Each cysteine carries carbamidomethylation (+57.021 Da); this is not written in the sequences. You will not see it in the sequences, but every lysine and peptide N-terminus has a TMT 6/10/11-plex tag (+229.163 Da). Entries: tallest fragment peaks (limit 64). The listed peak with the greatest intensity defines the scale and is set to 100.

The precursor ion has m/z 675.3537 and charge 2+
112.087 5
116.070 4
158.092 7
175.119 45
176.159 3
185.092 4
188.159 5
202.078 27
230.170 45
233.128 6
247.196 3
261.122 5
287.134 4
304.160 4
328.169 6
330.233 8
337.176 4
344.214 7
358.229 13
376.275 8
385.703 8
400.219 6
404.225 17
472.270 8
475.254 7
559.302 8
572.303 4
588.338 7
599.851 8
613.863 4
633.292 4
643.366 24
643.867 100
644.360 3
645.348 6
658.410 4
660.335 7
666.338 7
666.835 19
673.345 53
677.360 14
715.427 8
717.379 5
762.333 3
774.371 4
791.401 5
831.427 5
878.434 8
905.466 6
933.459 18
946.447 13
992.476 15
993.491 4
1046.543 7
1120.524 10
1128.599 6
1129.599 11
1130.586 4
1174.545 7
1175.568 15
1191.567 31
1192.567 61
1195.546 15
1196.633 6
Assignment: QNSNPYLER 99%
Modified residues: only the fixed ones
Monoisotopic mass: 1348.6938 Da
Observed mass: 1348.693 Da
Peak labels: y1 (175.119); y2 (304.160); y5 (677.360); y6 (791.401); y7 (878.434); y8 (992.476); b1 (358.229); b2 (472.270); b3 (559.302); b4 (673.345); b6 (933.459); b7 (1046.543); y1-NH3 (158.092); y2-NH3 (287.134); y3-NH3 (400.219); y5-NH3 (660.335); y6-NH3 (774.371); a1 (330.233); a4 (645.348); a6 (905.466); precursor-NH3++ (666.835); imm. R-NH3 (112.087); intact tag (230.170)

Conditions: Taxon: Chryseobacterium sp. P567. Sample details: strain: WX1; material: cells; time: 24 h; medium: doxycycline degradation medium. Protease: trypsin. Spectra were acquired by HCD fragmentation; the instrument was Orbitrap Exploris 480.